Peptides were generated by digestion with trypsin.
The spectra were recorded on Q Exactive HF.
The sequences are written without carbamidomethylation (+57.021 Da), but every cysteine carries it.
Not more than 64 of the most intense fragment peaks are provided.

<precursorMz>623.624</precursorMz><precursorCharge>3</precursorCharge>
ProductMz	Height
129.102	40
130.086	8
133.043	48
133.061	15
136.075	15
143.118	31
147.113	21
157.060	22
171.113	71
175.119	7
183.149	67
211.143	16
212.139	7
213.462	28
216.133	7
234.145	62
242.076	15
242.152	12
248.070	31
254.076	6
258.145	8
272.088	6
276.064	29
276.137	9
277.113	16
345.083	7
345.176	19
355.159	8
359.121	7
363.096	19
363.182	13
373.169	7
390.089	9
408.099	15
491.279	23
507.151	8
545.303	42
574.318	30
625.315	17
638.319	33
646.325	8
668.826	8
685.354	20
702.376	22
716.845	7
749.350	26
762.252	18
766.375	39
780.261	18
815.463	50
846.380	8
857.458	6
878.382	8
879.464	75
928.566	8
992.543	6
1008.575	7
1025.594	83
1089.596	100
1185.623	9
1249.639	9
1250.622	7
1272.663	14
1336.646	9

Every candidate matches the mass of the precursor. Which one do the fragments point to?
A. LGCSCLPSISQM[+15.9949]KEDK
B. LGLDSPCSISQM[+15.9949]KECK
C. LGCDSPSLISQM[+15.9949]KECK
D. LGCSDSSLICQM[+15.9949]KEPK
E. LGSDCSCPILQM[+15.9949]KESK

E
The b and y ion matches total 4 for A, 3 for B, 5 for C, 7 for D and 19 for E.

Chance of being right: 99%
Peak identities: y1-H2O 129.10; y1-NH3 130.09; C(cam) immonium 133.04; a2 143.12; y1 147.11; b2 171.11; int PI-CO 183.15; int PI 211.14; y2-H2O 216.13; y2 234.15; int LQ 242.15; int CS 248.07; b3 258.15; int DC 276.06; int M[+15.9949]K 276.14; int SDC-H2O 345.08; y3-H2O 345.18; b4-H2O 355.16; int SDC 363.10; y3 363.18; b4 373.17; int CSC-H2O 390.09; int CSC 408.10; y4 491.28; y9^2 545.30; y5-CH4SO 574.32; y10^2 625.32; y5 638.32; y11^2 668.83; y6-CH4SO 702.38; y6-NH3 749.35; b7-H2O 762.25; y6 766.38; b7 780.26; y7-CH4SO 815.46; y15^2 878.38; y7 879.46; y8 992.54; y9-CH4SO 1025.59; y9 1089.60; y10-CH4SO 1185.62; y10 1249.64; y11-CH4SO 1272.66; y11 1336.65